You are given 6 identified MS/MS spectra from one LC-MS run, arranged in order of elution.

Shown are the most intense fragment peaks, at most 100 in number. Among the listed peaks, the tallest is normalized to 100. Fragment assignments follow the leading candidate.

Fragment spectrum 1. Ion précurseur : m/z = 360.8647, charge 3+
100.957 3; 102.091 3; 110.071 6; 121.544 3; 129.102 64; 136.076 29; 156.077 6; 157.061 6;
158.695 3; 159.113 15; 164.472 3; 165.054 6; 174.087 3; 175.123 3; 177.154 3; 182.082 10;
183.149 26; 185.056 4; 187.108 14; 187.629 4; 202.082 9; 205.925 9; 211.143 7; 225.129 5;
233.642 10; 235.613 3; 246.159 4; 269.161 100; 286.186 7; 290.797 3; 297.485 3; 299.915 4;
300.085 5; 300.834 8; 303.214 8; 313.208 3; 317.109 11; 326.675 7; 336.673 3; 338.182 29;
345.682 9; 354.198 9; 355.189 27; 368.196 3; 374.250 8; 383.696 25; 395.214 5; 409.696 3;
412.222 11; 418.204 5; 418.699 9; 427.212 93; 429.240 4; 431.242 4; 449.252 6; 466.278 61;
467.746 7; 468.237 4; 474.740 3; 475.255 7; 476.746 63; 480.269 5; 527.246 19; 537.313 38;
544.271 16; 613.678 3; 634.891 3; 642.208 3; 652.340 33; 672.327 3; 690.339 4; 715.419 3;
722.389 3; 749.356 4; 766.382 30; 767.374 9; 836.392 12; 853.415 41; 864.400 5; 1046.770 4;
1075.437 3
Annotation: 136.076 [immonium Y], 159.113 [VS-CO internal], 174.087 [SN-CO internal], 182.082 [y1], 187.108 [VS internal], 202.082 [SN internal], 211.143 [b2-NH3], 225.129 [y3-NH3++], 233.642 [y3++], 269.161 [y4++], 317.109 [SND internal], 326.675 [y5++], 338.182 [y2], 355.189 [parent-NH3+++], 383.696 [y6++], 412.222 [b4-NH3], 418.204 [y7-H2O++], 418.699 [y7-NH3++], 427.212 [y7++], 449.252 [y3-NH3], 466.278 [y3], 468.237 [y8-NH3++], 476.746 [y8++], 527.246 [b5-NH3], 537.313 [y4], 544.271 [b5], 652.340 [y5], 749.356 [y6-NH3], 766.382 [y6], 836.392 [y7-NH3], 853.415 [y7]
Match: KVSNDAKRY, probability 99%

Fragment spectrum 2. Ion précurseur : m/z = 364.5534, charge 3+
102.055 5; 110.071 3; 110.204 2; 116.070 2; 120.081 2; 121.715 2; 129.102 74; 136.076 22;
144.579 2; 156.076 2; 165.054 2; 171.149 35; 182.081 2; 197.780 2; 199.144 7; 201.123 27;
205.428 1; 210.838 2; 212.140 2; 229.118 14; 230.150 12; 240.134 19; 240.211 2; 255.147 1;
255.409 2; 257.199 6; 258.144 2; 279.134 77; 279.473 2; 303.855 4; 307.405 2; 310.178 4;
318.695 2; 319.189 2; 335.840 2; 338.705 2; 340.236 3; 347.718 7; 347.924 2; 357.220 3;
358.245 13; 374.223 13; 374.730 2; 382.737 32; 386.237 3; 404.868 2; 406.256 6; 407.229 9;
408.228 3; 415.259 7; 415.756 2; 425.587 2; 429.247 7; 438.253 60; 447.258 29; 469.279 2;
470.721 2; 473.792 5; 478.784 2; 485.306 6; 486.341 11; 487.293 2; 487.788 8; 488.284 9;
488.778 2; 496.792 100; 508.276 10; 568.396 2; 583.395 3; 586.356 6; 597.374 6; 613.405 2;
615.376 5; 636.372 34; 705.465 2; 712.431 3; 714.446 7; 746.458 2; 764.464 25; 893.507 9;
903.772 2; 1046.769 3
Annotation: 102.055 [immonium E], 136.076 [immonium Y], 171.149 [a2], 182.081 [y1], 199.144 [b2], 201.123 [VE-CO internal], 212.140 [KT-H2O internal], 229.118 [VE internal], 230.150 [KT internal], 240.134 [EK-H2O internal], 257.199 [KK internal], 258.144 [EK internal], 279.134 [y2], 310.178 [b3-H2O], 340.236 [KKT-H2O internal], 358.245 [KKT internal], 374.223 [y6-NH3++], 382.737 [y6++], 386.237 [EKK internal], 407.229 [y3], 438.253 [y7-H2O++], 447.258 [y7++], 485.306 [VEKK internal], 486.341 [KKTK internal], 487.788 [y8-H2O++], 488.284 [y8-NH3++], 496.792 [y8++], 508.276 [y4], 636.372 [y5], 746.458 [y6-H2O], 764.464 [y6], 893.507 [y7]
Match: VVEKKTKPY, probability 99%

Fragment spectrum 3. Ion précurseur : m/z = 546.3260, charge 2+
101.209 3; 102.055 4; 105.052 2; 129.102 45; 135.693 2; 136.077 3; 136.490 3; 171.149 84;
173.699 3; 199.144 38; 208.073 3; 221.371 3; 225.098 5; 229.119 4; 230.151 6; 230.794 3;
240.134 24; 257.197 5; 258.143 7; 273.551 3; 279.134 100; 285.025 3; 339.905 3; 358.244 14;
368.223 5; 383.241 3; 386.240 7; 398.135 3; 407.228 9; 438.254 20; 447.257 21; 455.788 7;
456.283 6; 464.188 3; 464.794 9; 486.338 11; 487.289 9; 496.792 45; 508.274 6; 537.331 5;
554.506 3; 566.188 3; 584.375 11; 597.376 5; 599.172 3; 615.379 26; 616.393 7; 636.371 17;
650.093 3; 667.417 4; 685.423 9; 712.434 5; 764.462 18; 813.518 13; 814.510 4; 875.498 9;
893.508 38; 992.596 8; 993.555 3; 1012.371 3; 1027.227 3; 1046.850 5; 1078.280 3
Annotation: 102.055 [immonium E], 136.077 [immonium Y], 171.149 [a2], 199.144 [b2], 229.119 [VE internal], 230.151 [KT internal], 240.134 [EK-H2O internal], 257.197 [KK internal], 258.143 [EK internal], 279.134 [y2], 358.244 [KKT internal], 386.240 [EKK internal], 407.228 [y3], 438.254 [y7-H2O++], 447.257 [y7++], 455.788 [b8++], 456.283 [b4], 486.338 [KKTK internal], 487.289 [EKKT internal], 496.792 [y8++], 508.274 [y4], 584.375 [b5], 636.371 [y5], 667.417 [b6-H2O], 685.423 [b6], 764.462 [y6], 813.518 [b7], 875.498 [y7-H2O], 893.508 [y7]
Match: VVEKKTKPY, probability 99%

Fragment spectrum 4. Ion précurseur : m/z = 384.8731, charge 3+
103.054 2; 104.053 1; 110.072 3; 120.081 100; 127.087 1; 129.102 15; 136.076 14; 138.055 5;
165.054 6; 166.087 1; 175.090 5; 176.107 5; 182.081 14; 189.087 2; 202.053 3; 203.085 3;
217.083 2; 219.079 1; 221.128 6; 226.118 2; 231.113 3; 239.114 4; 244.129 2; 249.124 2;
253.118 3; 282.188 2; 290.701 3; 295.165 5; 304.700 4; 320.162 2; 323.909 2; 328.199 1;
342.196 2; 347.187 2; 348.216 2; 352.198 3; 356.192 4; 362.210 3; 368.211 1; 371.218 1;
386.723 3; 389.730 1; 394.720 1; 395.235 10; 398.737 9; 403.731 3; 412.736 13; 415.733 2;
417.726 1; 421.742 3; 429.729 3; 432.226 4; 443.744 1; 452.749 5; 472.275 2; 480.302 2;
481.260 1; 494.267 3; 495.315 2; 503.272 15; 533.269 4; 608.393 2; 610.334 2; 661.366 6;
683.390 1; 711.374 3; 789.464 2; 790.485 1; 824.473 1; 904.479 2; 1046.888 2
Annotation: 110.072 [immonium H], 120.081 [immonium F], 136.076 [immonium Y], 182.081 [y1], 189.087 [TD-CO internal], 217.083 [TD internal], 221.128 [a2], 231.113 [b2-H2O], 239.114 [TH internal], 244.129 [DK internal], 249.124 [b2], 295.165 [y2], 352.198 [b6-H2O++], 386.723 [y6-NH3++], 395.235 [y6++], 429.729 [b7++], 432.226 [y3], 443.744 [y7-H2O++], 452.749 [y7++], 494.267 [y8-H2O++], 503.272 [y8++], 533.269 [y4], 661.366 [y5], 789.464 [y6]
Match: FTDKKTHLY, probability 90%

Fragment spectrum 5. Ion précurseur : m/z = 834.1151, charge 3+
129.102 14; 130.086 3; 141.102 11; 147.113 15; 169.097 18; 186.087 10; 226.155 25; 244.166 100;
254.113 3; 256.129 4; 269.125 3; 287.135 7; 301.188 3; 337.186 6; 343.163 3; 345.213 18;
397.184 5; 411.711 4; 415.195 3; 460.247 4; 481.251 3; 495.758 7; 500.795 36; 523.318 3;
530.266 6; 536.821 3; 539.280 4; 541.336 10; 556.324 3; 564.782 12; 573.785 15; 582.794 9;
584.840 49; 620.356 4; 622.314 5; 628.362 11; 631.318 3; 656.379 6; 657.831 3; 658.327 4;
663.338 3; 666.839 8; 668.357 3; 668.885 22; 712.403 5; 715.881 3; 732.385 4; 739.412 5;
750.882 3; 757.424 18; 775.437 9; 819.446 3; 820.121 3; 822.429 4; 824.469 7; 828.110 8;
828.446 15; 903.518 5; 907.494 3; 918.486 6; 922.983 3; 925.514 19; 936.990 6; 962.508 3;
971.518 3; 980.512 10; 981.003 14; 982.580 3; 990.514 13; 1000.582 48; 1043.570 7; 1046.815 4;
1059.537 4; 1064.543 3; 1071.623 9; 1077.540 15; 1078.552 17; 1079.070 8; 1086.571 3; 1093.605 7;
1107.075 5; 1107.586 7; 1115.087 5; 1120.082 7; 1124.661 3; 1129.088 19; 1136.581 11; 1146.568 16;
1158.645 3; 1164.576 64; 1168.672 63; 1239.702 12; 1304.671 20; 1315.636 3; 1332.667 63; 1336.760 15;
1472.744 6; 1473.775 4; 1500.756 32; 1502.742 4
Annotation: 129.102 [y1-H2O], 130.086 [y1-NH3], 141.102 [PA-CO internal], 147.113 [y1], 169.097 [PA internal], 186.087 [b2], 226.155 [y2-H2O], 244.166 [y2], 256.129 [PAS internal], 269.125 [b3-H2O], 287.135 [b3], 337.186 [PAPA internal], 343.163 [PASS internal], 345.213 [y3], 397.184 [b4-H2O], 411.711 [b8++], 415.195 [b4], 460.247 [b9++], 495.758 [b10++], 500.795 [y9++], 523.318 [y5-H2O], 530.266 [b11-H2O++], 539.280 [b11++], 541.336 [y5], 573.785 [b12-H2O++], 582.794 [b12++], 584.840 [y11++], 620.356 [y12++], 622.314 [b13-H2O++], 628.362 [y6], 631.318 [b13++], 656.379 [PKFSPV internal], 657.831 [b14-H2O++], 658.327 [b14-NH3++], 666.839 [b14++], 668.357 [b6], 668.885 [y13++], 712.403 [y14++], 750.882 [b16++], 757.424 [y7-H2O], 775.437 [y7], 822.429 [b8], 828.110 [parent-H2O+++], 828.446 [parent-NH3+++], 903.518 [y8], 936.990 [b19++], 980.512 [b20++], 982.580 [y9-H2O], 990.514 [b10], 1000.582 [y9], 1043.570 [y21++], 1059.537 [b11-H2O], 1071.623 [y10], 1077.540 [b11], 1078.552 [b22++], 1107.586 [y22++], 1120.082 [b23-H2O++], 1129.088 [b23++], 1136.581 [a12], 1146.568 [b12-H2O], 1164.576 [b12], 1168.672 [y11], 1239.702 [y12], 1304.671 [a14], 1315.636 [b14-NH3], 1332.667 [b14], 1336.760 [y13], 1500.756 [b16]
Match: ANTQPRGPPASSPAPAPKFSPVTPK, probability 99%

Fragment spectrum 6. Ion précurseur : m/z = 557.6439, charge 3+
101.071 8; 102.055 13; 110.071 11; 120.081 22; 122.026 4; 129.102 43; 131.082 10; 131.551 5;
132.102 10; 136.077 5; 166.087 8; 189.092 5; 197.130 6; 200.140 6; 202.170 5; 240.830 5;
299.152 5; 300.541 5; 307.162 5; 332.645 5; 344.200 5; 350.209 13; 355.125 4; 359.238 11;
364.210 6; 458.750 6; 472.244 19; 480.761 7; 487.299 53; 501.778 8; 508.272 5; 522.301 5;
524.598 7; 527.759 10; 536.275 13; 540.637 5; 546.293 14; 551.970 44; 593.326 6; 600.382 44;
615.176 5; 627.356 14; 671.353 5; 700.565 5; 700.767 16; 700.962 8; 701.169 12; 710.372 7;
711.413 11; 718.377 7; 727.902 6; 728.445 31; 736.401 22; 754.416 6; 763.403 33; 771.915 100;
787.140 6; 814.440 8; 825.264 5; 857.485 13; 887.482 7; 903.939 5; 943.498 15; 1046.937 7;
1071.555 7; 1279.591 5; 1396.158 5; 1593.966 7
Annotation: 101.071 [immonium Q], 102.055 [immonium E], 132.102 [y1], 200.140 [b2], 299.152 [b5-NH3++], 359.238 [y3], 364.210 [b6++], 472.244 [b8++], 487.299 [y4], 527.759 [b9-NH3++], 536.275 [b9++], 551.970 [parent-NH3+++], 600.382 [y5], 710.372 [b6-NH3], 711.413 [y6-NH3], 728.445 [y6], 736.401 [y12++], 763.403 [y13-NH3++], 771.915 [y13++], 814.440 [b7], 857.485 [y7], 943.498 [b8], 1071.555 [b9]
Match: KAERELSEQIQRAL, probability 99%

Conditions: organism=Homo sapiens. The fragments were produced by HCD.